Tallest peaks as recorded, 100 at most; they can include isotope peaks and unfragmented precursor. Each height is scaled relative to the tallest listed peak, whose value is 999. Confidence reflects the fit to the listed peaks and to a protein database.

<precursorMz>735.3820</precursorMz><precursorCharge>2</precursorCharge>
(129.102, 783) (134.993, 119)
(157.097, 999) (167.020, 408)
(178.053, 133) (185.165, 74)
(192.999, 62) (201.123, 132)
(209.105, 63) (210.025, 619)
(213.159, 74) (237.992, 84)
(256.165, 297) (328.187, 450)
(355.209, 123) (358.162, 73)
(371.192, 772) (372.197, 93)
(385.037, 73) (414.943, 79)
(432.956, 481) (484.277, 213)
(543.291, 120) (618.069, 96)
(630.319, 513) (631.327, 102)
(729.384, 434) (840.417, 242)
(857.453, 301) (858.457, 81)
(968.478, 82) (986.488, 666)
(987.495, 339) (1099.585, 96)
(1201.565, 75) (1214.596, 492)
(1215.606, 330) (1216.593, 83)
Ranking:
- [+43.0058]-LVDIEQVSSTHAK 90%
Chemical formula: C62H104N18O23
Monoisotopic mass: 1468.7522 Da
Precursor mass error: -1.9 ppm
Bonds covered: 9 of 12
Observed mass: 1468.749 Da
Peak assignments:
129.102 a1
157.097 b1
201.123 y2-17
209.105 HA internal
256.165 b2
328.187 VDI internal
355.209 y3
358.162 DIE internal
371.192 b3
372.197 b3 13C
484.277 b4
543.291 y5
630.319 y6
631.327 y6 13C
729.384 y7
840.417 y8-17
857.453 y8
858.457 y8 13C
968.478 y9-18
986.488 y9
987.495 y9 13C
1099.585 y10
1214.596 y11
1215.606 y11 13C

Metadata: Peptides were produced with trypsin as the protease. MS used: Q Exactive Plus.